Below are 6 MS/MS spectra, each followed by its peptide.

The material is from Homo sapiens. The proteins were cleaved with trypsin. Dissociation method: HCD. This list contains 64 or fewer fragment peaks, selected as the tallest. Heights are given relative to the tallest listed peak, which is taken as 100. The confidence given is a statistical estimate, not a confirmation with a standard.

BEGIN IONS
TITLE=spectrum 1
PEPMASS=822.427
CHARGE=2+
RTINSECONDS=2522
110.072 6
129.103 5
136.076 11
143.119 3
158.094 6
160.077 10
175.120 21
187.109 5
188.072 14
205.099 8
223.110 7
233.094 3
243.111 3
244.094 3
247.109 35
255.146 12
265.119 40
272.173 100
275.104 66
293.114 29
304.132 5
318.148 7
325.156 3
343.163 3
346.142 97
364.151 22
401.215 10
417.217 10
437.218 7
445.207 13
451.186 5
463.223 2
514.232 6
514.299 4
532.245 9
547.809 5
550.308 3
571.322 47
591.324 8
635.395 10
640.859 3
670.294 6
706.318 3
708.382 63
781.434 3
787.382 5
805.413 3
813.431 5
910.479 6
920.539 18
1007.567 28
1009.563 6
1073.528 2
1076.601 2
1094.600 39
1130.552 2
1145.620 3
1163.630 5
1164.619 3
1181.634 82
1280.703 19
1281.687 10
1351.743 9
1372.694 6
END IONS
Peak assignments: 110.072 [H immonium]; 136.076 [Y immonium]; 158.094 [y1-NH3]; 175.120 [y1]; 187.109 [internal VS]; 255.146 [y2-NH3]; 265.119 [a2]; 272.173 [y2]; 275.104 [b2-H2O]; 293.114 [b2]; 346.142 [b3-H2O]; 364.151 [b3]; 401.215 [y3]; 437.218 [internal HGIE]; 445.207 [b4-H2O]; 463.223 [b4]; 514.299 [y4]; 532.245 [b5-H2O]; 547.809 [y10^2]; 571.322 [y5]; 591.324 [y11^2]; 640.859 [y12^2]; 708.382 [y6]; 920.539 [y8]; 1007.567 [y9]; 1073.528 [b10]; 1094.600 [y10]; 1130.552 [b11]; 1163.630 [y11-H2O]; 1181.634 [y11]; 1280.703 [y12]; 1351.743 [y13]; 1372.694 [b13]
Putative peptide: [+42.0106]-SYAVSSSVLHGIEPR, 99%
Measured neutral mass: 1642.839 Da

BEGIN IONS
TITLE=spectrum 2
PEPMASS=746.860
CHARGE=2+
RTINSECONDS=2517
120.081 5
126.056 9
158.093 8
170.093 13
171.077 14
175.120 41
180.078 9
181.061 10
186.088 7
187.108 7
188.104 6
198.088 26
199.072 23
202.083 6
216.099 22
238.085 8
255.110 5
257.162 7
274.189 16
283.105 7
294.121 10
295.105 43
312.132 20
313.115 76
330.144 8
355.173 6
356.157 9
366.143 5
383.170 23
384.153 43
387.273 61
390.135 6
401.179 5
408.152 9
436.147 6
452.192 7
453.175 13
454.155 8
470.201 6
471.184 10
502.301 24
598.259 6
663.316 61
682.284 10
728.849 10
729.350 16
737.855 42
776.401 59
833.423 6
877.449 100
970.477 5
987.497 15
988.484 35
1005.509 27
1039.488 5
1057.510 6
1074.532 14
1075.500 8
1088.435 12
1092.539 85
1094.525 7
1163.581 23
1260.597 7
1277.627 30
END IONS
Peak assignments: 158.093 [y1-NH3]; 175.120 [y1]; 186.088 [internal NA]; 188.104 [a2]; 198.088 [b2-H2O]; 199.072 [b2-NH3]; 202.083 [internal SN]; 216.099 [b2]; 257.162 [y2-NH3]; 274.189 [y2]; 312.132 [b3-H2O]; 313.115 [b3-NH3]; 330.144 [b3]; 383.170 [b4-H2O]; 384.153 [b4-NH3]; 387.273 [y3]; 401.179 [b4]; 470.201 [b5-H2O]; 471.184 [b5-NH3]; 502.301 [y4]; 737.855 [p-H2O^2]; 987.497 [y8-H2O]; 988.484 [y8-NH3]; 1005.509 [y8]; 1074.532 [y9-H2O]; 1088.435 [b10-H2O]; 1092.539 [y9]; 1163.581 [y10]; 1260.597 [y11-NH3]; 1277.627 [y11]
Putative peptide: QSNASQ[+0.9840]TLC[+57.0215]DIVR, 99%
Measured neutral mass: 1491.705 Da

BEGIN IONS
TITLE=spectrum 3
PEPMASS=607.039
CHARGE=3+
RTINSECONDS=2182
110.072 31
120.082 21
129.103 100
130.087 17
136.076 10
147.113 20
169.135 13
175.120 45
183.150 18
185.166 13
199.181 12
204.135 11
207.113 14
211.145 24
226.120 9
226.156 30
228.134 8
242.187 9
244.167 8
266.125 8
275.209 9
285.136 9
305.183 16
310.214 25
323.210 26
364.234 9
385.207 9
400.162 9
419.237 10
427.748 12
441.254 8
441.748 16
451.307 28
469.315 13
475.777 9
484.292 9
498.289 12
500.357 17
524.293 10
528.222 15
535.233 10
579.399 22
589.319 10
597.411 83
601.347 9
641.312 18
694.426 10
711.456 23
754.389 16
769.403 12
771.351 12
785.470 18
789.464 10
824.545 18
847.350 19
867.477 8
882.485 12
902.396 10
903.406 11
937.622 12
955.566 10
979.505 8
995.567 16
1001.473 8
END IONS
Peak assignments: 110.072 [H immonium]; 120.082 [F immonium]; 129.103 [y1-H2O]; 130.087 [y1-NH3]; 147.113 [y1]; 242.187 [b2]; 275.209 [y2]; 323.210 [internal PPK]; 385.207 [b6^2]; 400.162 [internal DFH]; 441.748 [b7^2]; 451.307 [internal PPKK]; 469.315 [y8^2]; 498.289 [b8^2]; 500.357 [y4]; 528.222 [internal DFHQ]; 597.411 [y5]; 694.426 [y6-NH3]; 711.456 [y6]; 769.403 [b6]; 789.464 [y13^2]; 824.545 [y7]; 882.485 [b7]; 937.622 [y8]; 995.567 [b8]
Putative peptide: LKDFHQLLLNPPKKK, 99%
Measured neutral mass: 1818.095 Da

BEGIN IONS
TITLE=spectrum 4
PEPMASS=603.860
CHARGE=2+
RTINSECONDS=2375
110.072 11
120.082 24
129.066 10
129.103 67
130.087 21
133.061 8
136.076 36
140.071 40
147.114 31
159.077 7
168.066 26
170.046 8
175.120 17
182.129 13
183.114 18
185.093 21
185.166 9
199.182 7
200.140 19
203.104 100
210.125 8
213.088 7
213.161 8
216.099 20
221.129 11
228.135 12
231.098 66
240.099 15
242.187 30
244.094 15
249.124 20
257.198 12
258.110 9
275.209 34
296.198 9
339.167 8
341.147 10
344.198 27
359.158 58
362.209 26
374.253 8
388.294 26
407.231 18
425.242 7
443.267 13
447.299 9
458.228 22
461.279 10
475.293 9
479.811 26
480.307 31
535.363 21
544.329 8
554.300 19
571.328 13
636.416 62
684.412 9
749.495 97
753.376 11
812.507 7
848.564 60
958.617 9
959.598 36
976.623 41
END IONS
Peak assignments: 120.082 [F immonium]; 129.103 [y1-H2O]; 130.087 [y1-NH3]; 147.114 [y1]; 185.166 [internal VI-CO]; 200.140 [internal QV-CO]; 203.104 [a2]; 213.088 [b2-H2O]; 213.161 [internal VI]; 221.129 [internal TF-CO]; 228.135 [internal QV]; 231.098 [b2]; 240.099 [internal EQ-H2O]; 242.187 [internal LK]; 249.124 [internal TF]; 257.198 [y2-H2O]; 258.110 [internal EQ]; 275.209 [y2]; 341.147 [b3-H2O]; 344.198 [internal ITF-H2O]; 359.158 [b3]; 362.209 [internal ITF]; 388.294 [y3]; 458.228 [b4]; 461.279 [internal VITF]; 475.293 [internal ITFL]; 479.811 [y8-H2O^2]; 480.307 [y8-NH3^2]; 535.363 [y4]; 544.329 [y9-H2O^2]; 636.416 [y5]; 749.495 [y6]; 848.564 [y7]; 958.617 [y8-H2O]; 959.598 [y8-NH3]; 976.623 [y8]
Putative peptide: TEQVITFLKK, 99%
Measured neutral mass: 1205.705 Da

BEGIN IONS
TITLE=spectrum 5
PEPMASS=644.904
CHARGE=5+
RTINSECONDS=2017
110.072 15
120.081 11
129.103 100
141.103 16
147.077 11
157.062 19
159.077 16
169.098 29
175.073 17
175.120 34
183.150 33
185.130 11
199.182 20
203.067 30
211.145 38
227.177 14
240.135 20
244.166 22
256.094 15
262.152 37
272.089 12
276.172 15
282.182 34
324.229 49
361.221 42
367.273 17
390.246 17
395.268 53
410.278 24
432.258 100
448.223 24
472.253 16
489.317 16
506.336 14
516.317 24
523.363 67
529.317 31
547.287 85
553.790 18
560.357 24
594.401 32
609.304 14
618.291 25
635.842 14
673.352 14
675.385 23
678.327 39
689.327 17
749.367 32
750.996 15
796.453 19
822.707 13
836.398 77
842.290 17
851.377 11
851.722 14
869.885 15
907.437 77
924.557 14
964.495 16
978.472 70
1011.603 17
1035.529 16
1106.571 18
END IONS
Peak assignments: 110.072 [H immonium]; 141.103 [internal AP-CO]; 147.077 [internal SS-CO]; 157.062 [internal SS-H2O]; 159.077 [internal AS]; 169.098 [internal AP]; 175.073 [internal SS]; 175.120 [y1]; 183.150 [internal PL-CO]; 185.130 [internal LA]; 199.182 [internal LL-CO]; 203.067 [internal SD]; 211.145 [internal PL]; 227.177 [internal LL]; 262.152 [y2]; 282.182 [internal APL]; 324.229 [internal PLL]; 361.221 [y3]; 395.268 [internal APLL]; 410.278 [b4]; 432.258 [y4]; 506.336 [b5-NH3]; 523.363 [b5]; 547.287 [y5]; 553.790 [y11^2]; 594.401 [b6]; 609.304 [y12-NH3^2]; 678.327 [y6]; 749.367 [y7]; 796.453 [b8]; 836.398 [y8]; 907.437 [y9]; 978.472 [y10]; 1106.571 [y11]
Putative peptide: KAPLLASDSSSSGGSHSEDGDQKAASAMDAVSR at M+1, 85%
Measured neutral mass: 3219.484 Da (M+1 peak)

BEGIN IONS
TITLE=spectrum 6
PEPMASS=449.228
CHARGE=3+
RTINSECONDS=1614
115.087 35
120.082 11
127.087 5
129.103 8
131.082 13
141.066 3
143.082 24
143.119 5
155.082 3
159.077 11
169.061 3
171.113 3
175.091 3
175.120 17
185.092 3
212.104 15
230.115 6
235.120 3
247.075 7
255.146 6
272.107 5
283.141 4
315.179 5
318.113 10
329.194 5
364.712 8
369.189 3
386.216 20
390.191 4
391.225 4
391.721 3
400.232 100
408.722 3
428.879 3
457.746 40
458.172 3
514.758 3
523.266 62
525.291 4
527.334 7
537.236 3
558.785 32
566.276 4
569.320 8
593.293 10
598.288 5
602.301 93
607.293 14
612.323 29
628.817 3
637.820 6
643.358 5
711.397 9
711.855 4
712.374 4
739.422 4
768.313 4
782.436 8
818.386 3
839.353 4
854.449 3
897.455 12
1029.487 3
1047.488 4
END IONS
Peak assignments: 115.087 [a2]; 127.087 [internal GP-CO]; 131.082 [internal AS-CO]; 141.066 [internal AS-H2O]; 143.082 [b2]; 143.119 [internal AV-CO]; 155.082 [internal GP]; 159.077 [internal AS]; 171.113 [internal AV]; 175.120 [y1]; 212.104 [b3-H2O]; 230.115 [b3]; 247.075 [internal MD]; 283.141 [b4-H2O]; 315.179 [y6^2]; 318.113 [internal AMD]; 329.194 [y3]; 364.712 [y7^2]; 369.189 [y4-NH3]; 386.216 [y4]; 391.225 [y8-H2O^2]; 391.721 [y8-NH3^2]; 400.232 [y8^2]; 457.746 [y9^2]; 514.758 [y10-NH3^2]; 523.266 [y10^2]; 525.291 [y5-NH3]; 558.785 [y11^2]; 593.293 [y12-H2O^2]; 602.301 [y12^2]; 612.323 [y6-NH3]; 628.817 [y13-H2O^2]; 637.820 [y13^2]; 711.397 [y7-NH3]; 782.436 [y8-NH3]; 897.455 [y9-NH3]
Putative peptide: AASAMDAVSRGPGR, 99%
Measured neutral mass: 1344.662 Da